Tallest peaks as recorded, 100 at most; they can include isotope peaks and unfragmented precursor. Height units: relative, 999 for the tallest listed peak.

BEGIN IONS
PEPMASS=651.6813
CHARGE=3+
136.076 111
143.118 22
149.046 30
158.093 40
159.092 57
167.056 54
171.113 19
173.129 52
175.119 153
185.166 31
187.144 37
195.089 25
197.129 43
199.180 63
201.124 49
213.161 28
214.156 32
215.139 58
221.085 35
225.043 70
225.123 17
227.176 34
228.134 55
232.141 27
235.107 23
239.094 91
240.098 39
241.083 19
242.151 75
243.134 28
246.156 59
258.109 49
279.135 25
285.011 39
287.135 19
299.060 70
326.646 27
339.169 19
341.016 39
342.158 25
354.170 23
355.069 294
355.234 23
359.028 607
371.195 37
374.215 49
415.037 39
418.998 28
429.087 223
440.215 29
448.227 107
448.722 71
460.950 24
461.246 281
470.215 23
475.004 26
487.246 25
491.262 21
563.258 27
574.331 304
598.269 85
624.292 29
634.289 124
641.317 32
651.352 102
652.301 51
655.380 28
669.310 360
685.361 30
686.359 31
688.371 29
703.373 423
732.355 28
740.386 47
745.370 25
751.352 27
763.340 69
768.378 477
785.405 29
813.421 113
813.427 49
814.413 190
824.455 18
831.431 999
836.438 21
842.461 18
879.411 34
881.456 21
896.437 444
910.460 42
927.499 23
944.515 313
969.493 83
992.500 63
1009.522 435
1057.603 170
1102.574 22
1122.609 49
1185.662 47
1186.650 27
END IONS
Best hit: GHFQQAVQLIQELSQAR
Reliability: 99%
Modified residues: none | Elemental formula: C85H137N27O26 | Monoisotopic mass: 1952.0228 Da | Error: -0.4 ppm | Share of listed intensity explained: 66% | Bond coverage: 15 of 16 | Protein: Protein phosphatase CheZ (cheZ, Q02JU1) | Location: 30-46 | Species: Pseudomonas aeruginosa | Order taken from the database: G1-H2
Peak annotations: 143.118 is internal-AV-CO; 158.093 is y1-NH3; 171.113 is internal-AV; 173.129 is internal-LS-CO; 175.119 is y1; 195.089 is b2; 199.180 is internal-LI-CO; 201.124 is internal-LS; 214.156 is internal-QL-CO; 215.139 is internal-EL-CO; 225.123 is internal-EL-H2O; 227.176 is internal-LI; 228.134 is internal-VQ; 240.098 is internal-QE-H2O; 242.151 is internal-QL; 243.134 is internal-EL; 246.156 is y2; 258.109 is internal-QE; 287.135 is internal-SQA; 326.646 is b6-NH3^2; 342.158 is b3; 355.234 is internal-QLI; 371.195 is internal-IQE; 374.215 is y3; 448.722 is b8^2; 461.246 is y4; 470.215 is b4; 574.331 is y5; 598.269 is b5; 641.317 is a6; 669.310 is b6; 685.361 is y6-H2O; 703.373 is y6; 740.386 is a7; 751.352 is b7-NH3; 768.378 is b7; 813.421 is y7-H2O; 814.413 is y7-NH3; 831.431 is y7; 879.411 is b8-NH3; 881.456 is b16-NH3^2; 896.437 is b8; 927.499 is y8-NH3; 944.515 is y8; 992.500 is b9-NH3; 1009.522 is b9; 1057.603 is y9; 1122.609 is b10; 1185.662 is y10

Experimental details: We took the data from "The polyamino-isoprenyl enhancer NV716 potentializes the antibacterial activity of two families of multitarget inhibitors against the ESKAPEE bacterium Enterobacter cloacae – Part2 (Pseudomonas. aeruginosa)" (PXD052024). Organism of origin: Pseudomonas aeruginosa BWHPSA046. Recorded for this sample: strain: PAO1; material: total cell lysate; extract: streptavidin enrichment of desthiobiotin-clicked proteins. Digested with trypsin. The instrument was Q Exactive Plus. Where isotope peaks gave a fragment's charge, it was converted to its singly charged m/z.